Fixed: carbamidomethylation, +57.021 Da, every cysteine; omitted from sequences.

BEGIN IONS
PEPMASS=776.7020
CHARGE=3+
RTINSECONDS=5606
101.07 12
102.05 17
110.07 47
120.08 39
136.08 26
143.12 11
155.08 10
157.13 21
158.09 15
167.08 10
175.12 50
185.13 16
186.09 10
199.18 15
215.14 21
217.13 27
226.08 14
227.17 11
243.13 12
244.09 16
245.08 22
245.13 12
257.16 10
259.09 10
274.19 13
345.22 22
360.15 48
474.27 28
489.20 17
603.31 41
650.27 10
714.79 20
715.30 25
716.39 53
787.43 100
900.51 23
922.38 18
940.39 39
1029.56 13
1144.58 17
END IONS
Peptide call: ENVQHSMNPFDEIALEEAVR (0.99)
Modifications: none
Theoretical neutral mass: 2327.0852 Da
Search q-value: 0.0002
Observed mass: 2327.084 Da
Order not shown by the fragments: E1-N2, V3-N8, P9-F10
Labelled peaks: 101.07 is Q immonium | 102.05 is a1 | 110.07 is H immonium | 120.08 is F immonium | 157.13 is int(IA-CO) | 158.09 is y1-NH3 | 175.12 is y1 | 185.13 is int(IA) | 215.14 is int(EI-CO) | 217.13 is int(PF-CO) | 226.08 is b2-H2O | 243.13 is int(EI) | 244.09 is b2 | 245.08 is int(DE) | 245.13 is int(PF) | 257.16 is y2-NH3 | 259.09 is int(EE) | 274.19 is y2 | 345.22 is y3 | 360.15 is int(PFD) | 474.27 is y4 | 489.20 is int(PFDE) | 603.31 is y5 | 650.27 is b11++ | 714.79 is b12++ | 715.30 is b12++ isotope | 716.39 is y6 | 787.43 is y7 | 900.51 is y8 | 922.38 is b8-H2O | 940.39 is b8 | 1029.56 is y9 | 1144.58 is y10

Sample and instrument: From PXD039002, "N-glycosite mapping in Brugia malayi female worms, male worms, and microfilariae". Organism: Brugia malayi. Sample conditions: material: microfilariae; time: microfilariae; treatment: PNGase F deglycosylation in 18O water; extract: total tryptic peptides (no enrichment). The peptides come from proteins digested with trypsin. Acquisition: HCD on Q Exactive.